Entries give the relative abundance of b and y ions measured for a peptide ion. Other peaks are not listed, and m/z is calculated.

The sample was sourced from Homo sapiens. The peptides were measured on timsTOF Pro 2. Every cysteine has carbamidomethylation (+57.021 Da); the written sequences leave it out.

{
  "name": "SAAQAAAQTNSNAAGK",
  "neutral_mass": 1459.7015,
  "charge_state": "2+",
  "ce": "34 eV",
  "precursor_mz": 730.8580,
  "mzs": [358.172, 429.209, 500.246, 547.283, 571.283, 661.326, 699.342, 762.374, 800.390, 890.433, 914.433, 961.470, 1032.507, 1103.544, 1186.545, 1257.582],
  "intensities": [84, 48, 62, 100, 95, 81, 98, 47, 84, 62, 48, 83, 96, 62, 55, 50],
  "label": ["b4", "b5", "b6", "y6", "b7", "y7", "b8", "y8", "b9", "y9", "b10", "y10", "y11", "y12", "b13", "b14"]
}

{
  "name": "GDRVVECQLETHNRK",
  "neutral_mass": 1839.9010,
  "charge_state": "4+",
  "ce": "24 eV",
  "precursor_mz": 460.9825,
  "mzs": [328.185, 329.157, 417.257, 428.225, 449.249, 513.278, 527.294, 529.258, 554.316, 593.293, 655.363, 656.336, 657.815, 707.349, 784.406, 816.367, 897.490, 944.425, 1025.549],
  "intensities": [68, 46, 39, 51, 57, 68, 31, 61, 36, 71, 44, 43, 100, 39, 58, 35, 59, 18, 31],
  "label": ["y5^2+", "b3", "y3", "b4", "y7^2+", "y8^2+", "b5", "b9^2+", "y4", "y9^2+", "y5", "b6", "y10^2+", "y11^2+", "y6", "b7", "y7", "b8", "y8"]
}

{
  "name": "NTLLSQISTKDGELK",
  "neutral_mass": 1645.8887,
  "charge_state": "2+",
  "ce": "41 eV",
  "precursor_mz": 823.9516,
  "mzs": [260.197, 329.182, 442.266, 446.261, 529.298, 561.288, 770.441, 790.430, 877.463, 990.547, 1118.605, 1201.642, 1205.637, 1258.664, 1318.721],
  "intensities": [10, 33, 63, 100, 28, 36, 11, 31, 34, 59, 53, 39, 80, 14, 45],
  "label": ["y2", "b3", "b4", "y4", "b5", "y5", "b7", "y7", "y8", "y9", "y10", "b11", "y11", "b12", "y12"]
}

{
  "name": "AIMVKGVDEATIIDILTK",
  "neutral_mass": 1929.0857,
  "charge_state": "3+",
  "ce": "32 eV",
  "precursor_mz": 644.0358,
  "mzs": [316.169, 361.245, 408.265, 415.237, 458.789, 474.329, 507.768, 558.292, 589.356, 665.877, 699.422, 702.440, 758.435, 785.431, 807.969, 814.449, 815.524, 873.490, 916.571, 943.492, 987.608, 1014.529, 1115.577, 1116.651, 1231.678],
  "intensities": [46, 53, 26, 26, 78, 20, 87, 50, 100, 66, 91, 79, 48, 58, 40, 29, 67, 84, 30, 82, 21, 37, 35, 35, 18],
  "label": ["b3", "y3", "y7^2+", "b4", "y8^2+", "y4", "b10^2+", "b11^2+", "y5", "y12^2+", "b7", "y6", "y14^2+", "b15^2+", "y15^2+", "b8", "y7", "y16^2+", "y8", "b9", "y9", "b10", "b11", "y10", "y11"]
}